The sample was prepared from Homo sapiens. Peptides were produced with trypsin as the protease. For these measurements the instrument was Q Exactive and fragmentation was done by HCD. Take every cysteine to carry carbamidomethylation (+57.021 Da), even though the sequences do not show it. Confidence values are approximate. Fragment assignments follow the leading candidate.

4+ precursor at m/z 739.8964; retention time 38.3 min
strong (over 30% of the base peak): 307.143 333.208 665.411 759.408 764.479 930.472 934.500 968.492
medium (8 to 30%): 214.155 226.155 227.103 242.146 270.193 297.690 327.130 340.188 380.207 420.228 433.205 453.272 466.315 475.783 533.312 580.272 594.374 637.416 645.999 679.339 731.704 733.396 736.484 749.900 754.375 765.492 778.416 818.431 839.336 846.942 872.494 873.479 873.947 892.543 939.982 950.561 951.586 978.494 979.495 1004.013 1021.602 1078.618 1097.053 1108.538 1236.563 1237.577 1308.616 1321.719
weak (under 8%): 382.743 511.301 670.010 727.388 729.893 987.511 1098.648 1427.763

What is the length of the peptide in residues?
26 amino acid residues.

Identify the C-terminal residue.
Lysine, K.

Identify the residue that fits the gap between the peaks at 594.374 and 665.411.
The distance between the peaks is 71.037, which fits the residue mass of alanine (A), 71.037.

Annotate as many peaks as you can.
759.408 (y6+), 764.479 (b7+), 665.411 (b6+), 307.143 (y2+), 968.492 (y17++), 333.208 (b6++), 930.472 (b17++), 872.494 (y7+), 736.484 (a7+), 594.374 (b5+), 1004.013 (y18++), 1078.618 (b10+), 226.155 (PK internal), 846.942 (y15++), 475.783 (b8++), 297.690 (b5++), 1097.053 (y19++), 950.561 (b8+), 466.315 (b4+), 340.188 (LPE internal), 533.312 (y4+), 420.228 (y3+), 637.416 (a6+), 818.431 (y14++), 1021.602 (b9+), 733.396 (b20+++), 1321.719 (b12+), 227.103 (PE internal), 380.207 (y6++), 749.900 (y13++), 453.272 (LPEL internal), 939.982 (y16++), 270.193 (b2+), 645.999 (y17+++), 731.704 (y19+++), 729.893 (b13++), 382.743 (b7++), 511.301 (b9++), 1427.763 (y12+)

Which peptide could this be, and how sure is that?
RIPVQAVWAGWGHASENPKLPELLCK
How sure: 0.99

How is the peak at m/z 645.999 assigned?
The ion y17+++ gives the peak at m/z 645.999; it corresponds to the last 17 residues (GWGHASENPKLPELLCK), charge 3+.

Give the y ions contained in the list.
y2, y3, y4, y6, y7, y12, y13, y14, y15, y16, y17, y18 and y19.